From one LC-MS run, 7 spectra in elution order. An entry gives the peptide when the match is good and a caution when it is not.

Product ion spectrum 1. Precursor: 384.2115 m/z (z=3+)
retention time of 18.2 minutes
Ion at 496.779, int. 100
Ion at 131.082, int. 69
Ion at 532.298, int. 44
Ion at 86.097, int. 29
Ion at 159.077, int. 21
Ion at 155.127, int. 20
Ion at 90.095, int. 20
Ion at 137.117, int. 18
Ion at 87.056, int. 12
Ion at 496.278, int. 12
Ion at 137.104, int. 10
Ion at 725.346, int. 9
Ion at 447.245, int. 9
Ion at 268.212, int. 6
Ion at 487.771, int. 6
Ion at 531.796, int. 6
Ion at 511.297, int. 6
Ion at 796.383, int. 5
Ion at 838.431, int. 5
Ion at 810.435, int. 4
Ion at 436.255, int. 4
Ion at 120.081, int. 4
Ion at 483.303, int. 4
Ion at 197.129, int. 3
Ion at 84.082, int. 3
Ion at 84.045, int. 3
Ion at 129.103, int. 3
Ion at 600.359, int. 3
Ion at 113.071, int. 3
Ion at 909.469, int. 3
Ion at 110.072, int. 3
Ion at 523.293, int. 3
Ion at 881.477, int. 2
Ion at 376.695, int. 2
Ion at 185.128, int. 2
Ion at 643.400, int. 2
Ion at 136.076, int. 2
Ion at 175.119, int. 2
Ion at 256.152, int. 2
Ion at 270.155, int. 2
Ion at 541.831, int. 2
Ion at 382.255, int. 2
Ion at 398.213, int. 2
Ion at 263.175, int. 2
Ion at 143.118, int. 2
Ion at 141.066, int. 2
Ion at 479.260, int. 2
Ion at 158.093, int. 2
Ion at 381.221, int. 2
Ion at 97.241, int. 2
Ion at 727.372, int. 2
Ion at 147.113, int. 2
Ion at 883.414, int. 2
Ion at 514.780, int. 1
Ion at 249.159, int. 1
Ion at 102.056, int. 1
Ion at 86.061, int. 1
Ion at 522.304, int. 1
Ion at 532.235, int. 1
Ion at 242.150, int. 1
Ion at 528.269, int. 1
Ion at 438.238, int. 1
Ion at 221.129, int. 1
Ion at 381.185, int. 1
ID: no peptide assigned

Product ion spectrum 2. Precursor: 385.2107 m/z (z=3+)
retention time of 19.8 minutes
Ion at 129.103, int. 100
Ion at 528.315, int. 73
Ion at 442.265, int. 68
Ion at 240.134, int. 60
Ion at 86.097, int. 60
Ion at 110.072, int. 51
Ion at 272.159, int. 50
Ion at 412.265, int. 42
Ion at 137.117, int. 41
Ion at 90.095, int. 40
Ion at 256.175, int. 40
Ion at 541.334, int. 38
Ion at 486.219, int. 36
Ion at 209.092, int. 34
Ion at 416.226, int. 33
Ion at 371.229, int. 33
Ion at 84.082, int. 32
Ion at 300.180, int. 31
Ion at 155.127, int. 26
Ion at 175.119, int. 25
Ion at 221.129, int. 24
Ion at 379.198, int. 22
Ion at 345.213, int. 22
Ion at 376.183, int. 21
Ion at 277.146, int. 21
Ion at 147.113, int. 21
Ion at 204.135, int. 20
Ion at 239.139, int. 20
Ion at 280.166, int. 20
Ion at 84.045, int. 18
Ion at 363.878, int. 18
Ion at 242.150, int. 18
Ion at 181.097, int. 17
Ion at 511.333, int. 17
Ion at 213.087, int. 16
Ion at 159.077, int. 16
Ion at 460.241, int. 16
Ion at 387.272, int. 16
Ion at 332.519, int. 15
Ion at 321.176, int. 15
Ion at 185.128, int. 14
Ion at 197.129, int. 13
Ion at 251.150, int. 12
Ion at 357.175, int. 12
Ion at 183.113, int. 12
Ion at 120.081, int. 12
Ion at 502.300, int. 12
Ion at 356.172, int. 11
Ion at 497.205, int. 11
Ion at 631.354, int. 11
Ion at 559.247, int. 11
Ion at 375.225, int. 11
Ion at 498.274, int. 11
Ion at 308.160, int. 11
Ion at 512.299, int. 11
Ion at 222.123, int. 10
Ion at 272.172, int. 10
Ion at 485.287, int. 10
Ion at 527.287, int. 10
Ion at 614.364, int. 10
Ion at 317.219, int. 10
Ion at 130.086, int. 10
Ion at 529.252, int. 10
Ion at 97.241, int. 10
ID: no confident match

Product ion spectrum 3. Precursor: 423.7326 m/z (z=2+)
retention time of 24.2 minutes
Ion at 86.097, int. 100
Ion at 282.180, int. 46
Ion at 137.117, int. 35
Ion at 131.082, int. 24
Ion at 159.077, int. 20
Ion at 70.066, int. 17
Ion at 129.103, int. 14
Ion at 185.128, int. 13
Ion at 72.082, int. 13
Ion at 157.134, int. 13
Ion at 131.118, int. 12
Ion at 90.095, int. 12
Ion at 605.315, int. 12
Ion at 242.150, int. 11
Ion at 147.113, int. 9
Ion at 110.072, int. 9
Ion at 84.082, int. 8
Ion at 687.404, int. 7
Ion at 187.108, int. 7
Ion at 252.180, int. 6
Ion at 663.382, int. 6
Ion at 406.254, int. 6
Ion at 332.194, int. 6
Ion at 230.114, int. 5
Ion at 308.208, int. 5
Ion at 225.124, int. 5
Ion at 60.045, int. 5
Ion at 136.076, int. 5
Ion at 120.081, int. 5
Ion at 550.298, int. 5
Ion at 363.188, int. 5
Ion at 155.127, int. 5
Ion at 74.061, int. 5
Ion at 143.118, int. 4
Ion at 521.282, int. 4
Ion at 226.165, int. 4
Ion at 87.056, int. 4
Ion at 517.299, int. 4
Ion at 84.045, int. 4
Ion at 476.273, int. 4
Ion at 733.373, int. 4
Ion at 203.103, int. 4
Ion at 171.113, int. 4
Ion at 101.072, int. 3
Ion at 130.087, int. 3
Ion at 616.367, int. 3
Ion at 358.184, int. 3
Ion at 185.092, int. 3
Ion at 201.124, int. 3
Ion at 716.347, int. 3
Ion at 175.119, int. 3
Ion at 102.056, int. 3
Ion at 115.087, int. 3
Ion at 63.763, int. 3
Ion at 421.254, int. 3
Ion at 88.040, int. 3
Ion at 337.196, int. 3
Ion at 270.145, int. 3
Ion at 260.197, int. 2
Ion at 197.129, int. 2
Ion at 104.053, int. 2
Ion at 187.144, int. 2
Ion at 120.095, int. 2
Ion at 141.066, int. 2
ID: LQELSEK
Probability correct: 85%
Next best: other (prob. 15%)
What each peak is:
Ion at 86.097, int. 100 (immonium L/I)
Ion at 282.180, int. 46 (?)
Ion at 137.117, int. 35 (?)
Ion at 131.082, int. 24 (?)
Ion at 159.077, int. 20 (?)
Ion at 70.066, int. 17 (?)
Ion at 129.103, int. 14 (y1-H2O)
Ion at 185.128, int. 13 (?)
Ion at 72.082, int. 13 (?)
Ion at 157.134, int. 13 (?)
Ion at 131.118, int. 12 (?)
Ion at 90.095, int. 12 (?)
Ion at 605.315, int. 12 (y5)
Ion at 242.150, int. 11 (b2)
Ion at 147.113, int. 9 (y1)
Ion at 110.072, int. 9 (?)
Ion at 84.082, int. 8 (immonium K-NH3)
Ion at 687.404, int. 7 (?)
Ion at 187.108, int. 7 (?)
Ion at 252.180, int. 6 (?)
Ion at 663.382, int. 6 (?)
Ion at 406.254, int. 6 (?)
Ion at 332.194, int. 6 (?)
Ion at 230.114, int. 5 (?)
Ion at 308.208, int. 5 (?)
Ion at 225.124, int. 5 (b2-NH3)
Ion at 60.045, int. 5 (immonium S)
Ion at 136.076, int. 5 (?)
Ion at 120.081, int. 5 (?)
Ion at 550.298, int. 5 (?)
Ion at 363.188, int. 5 (y3)
Ion at 155.127, int. 5 (?)
Ion at 74.061, int. 5 (?)
Ion at 143.118, int. 4 (?)
Ion at 521.282, int. 4 (?)
Ion at 226.165, int. 4 (?)
Ion at 87.056, int. 4 (?)
Ion at 517.299, int. 4 (?)
Ion at 84.045, int. 4 (immonium E-H2O)
Ion at 476.273, int. 4 (y4)
Ion at 733.373, int. 4 (y6)
Ion at 203.103, int. 4 (?)
Ion at 171.113, int. 4 (?)
Ion at 101.072, int. 3 (immonium Q)
Ion at 130.087, int. 3 (y1-NH3)
Ion at 616.367, int. 3 (?)
Ion at 358.184, int. 3 (y6-H2O^2+)
Ion at 185.092, int. 3 (?)
Ion at 201.124, int. 3 (?)
Ion at 716.347, int. 3 (y6-NH3)
Ion at 175.119, int. 3 (?)
Ion at 102.056, int. 3 (immonium E)
Ion at 115.087, int. 3 (?)
Ion at 63.763, int. 3 (?)
Ion at 421.254, int. 3 (?)
Ion at 88.040, int. 3 (?)
Ion at 337.196, int. 3 (?)
Ion at 270.145, int. 3 (?)
Ion at 260.197, int. 2 (?)
Ion at 197.129, int. 2 (?)
Ion at 104.053, int. 2 (?)
Ion at 187.144, int. 2 (?)
Ion at 120.095, int. 2 (?)
Ion at 141.066, int. 2 (?)

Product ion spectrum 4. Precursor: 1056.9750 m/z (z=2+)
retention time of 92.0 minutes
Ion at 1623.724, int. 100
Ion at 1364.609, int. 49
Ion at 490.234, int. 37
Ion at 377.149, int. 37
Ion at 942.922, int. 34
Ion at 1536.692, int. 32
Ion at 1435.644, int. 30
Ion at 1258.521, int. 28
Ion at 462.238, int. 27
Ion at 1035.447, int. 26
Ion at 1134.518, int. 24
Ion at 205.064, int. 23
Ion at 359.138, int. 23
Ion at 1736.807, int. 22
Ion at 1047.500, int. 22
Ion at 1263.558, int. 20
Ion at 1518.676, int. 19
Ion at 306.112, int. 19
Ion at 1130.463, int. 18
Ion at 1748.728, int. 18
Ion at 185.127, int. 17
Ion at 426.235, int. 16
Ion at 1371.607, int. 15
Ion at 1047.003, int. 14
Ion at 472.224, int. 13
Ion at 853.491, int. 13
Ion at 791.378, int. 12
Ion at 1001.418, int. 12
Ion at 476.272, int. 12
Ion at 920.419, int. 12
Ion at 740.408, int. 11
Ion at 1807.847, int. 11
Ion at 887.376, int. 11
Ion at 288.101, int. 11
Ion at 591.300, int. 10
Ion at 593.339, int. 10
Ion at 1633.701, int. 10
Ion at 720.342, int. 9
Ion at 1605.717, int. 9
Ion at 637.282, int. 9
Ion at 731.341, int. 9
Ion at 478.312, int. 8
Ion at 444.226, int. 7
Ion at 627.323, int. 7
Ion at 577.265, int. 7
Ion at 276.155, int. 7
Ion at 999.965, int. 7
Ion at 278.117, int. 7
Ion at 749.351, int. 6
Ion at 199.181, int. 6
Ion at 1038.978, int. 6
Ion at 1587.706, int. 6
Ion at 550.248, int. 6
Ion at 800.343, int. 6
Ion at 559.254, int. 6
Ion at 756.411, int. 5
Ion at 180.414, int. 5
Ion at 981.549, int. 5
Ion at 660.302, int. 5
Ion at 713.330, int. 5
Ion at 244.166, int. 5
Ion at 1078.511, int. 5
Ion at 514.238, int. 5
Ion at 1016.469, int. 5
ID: unassigned

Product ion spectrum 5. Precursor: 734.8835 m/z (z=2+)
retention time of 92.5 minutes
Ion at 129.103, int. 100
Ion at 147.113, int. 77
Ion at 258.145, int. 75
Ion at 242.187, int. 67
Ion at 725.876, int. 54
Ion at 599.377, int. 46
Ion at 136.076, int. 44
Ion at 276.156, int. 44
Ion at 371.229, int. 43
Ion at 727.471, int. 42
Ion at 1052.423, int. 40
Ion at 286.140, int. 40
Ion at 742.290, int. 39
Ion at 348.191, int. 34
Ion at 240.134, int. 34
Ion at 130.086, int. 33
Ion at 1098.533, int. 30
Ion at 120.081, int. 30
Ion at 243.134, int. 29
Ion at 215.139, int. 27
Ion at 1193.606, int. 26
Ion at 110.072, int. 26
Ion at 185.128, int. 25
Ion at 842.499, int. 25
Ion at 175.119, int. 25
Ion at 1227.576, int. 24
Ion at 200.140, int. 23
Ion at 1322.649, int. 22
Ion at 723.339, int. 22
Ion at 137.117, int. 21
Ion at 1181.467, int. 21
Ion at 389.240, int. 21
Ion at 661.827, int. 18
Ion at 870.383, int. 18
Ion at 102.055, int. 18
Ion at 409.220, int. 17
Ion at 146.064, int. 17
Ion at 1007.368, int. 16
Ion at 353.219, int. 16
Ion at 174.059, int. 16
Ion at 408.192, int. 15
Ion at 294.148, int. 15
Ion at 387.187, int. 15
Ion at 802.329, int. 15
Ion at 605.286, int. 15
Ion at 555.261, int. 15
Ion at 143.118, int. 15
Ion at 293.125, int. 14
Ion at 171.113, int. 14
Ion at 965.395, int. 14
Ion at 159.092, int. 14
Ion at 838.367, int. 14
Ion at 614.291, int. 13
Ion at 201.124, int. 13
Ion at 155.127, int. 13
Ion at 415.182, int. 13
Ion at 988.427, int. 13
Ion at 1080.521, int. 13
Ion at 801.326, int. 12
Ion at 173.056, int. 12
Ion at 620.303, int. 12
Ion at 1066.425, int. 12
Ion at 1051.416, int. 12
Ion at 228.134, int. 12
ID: none found

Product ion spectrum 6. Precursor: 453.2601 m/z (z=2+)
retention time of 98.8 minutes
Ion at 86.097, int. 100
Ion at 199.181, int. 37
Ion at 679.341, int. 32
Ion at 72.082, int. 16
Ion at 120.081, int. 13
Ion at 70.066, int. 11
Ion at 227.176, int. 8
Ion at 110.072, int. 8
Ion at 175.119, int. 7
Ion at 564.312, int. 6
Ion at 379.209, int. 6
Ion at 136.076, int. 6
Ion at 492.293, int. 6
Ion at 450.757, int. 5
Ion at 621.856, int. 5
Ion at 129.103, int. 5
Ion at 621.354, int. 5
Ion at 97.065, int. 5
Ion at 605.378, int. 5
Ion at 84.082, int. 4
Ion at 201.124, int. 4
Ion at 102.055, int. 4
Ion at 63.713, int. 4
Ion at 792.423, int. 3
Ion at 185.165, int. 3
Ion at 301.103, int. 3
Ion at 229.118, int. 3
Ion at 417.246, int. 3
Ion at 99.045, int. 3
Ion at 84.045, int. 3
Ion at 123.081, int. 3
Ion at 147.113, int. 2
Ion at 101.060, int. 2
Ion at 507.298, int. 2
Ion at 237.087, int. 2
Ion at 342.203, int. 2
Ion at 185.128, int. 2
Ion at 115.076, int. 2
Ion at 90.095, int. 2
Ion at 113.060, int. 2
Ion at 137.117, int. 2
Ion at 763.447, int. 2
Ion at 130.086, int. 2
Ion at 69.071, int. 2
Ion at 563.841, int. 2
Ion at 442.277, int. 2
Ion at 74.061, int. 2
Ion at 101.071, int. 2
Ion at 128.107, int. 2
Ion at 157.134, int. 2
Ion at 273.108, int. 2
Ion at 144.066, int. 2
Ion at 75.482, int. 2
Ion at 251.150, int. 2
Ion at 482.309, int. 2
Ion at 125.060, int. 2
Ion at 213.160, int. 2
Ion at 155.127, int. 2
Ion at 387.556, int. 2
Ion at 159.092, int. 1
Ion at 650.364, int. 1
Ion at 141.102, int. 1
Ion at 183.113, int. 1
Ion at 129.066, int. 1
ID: no confident match

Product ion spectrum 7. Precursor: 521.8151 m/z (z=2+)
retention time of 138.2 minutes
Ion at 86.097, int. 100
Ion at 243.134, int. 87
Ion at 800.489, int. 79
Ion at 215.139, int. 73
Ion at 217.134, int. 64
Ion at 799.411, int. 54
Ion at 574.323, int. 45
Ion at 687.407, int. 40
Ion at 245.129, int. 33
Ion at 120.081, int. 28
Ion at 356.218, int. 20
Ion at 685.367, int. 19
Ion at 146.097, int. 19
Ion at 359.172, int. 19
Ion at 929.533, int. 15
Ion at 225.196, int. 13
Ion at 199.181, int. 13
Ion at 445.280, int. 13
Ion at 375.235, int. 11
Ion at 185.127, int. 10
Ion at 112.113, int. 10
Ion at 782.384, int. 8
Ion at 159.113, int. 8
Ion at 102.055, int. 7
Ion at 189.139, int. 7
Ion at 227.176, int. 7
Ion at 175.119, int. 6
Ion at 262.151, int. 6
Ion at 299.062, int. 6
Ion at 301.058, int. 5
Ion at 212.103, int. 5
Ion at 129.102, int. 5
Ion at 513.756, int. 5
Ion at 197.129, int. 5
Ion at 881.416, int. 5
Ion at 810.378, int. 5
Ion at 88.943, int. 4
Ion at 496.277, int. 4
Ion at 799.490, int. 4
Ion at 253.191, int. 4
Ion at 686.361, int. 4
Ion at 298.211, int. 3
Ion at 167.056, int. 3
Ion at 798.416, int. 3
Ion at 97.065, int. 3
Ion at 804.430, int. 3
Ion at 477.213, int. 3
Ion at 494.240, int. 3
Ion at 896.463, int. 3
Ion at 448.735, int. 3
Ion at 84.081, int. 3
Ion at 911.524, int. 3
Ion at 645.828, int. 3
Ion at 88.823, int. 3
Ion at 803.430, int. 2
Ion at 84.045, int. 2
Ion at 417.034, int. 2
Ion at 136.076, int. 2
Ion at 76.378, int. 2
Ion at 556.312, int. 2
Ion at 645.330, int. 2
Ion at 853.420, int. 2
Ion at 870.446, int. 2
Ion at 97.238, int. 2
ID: unknown

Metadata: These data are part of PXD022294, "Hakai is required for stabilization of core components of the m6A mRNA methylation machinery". The sample was taken from Drosophila melanogaster. Experimental condition: strain: S2R+; material: cells; silac mix: Hakai knockdown (heavy) vs lacZ control knockdown (light), forward. Digested with trypsin. Acquisition details: instrument Q Exactive Plus, fragmentation HCD.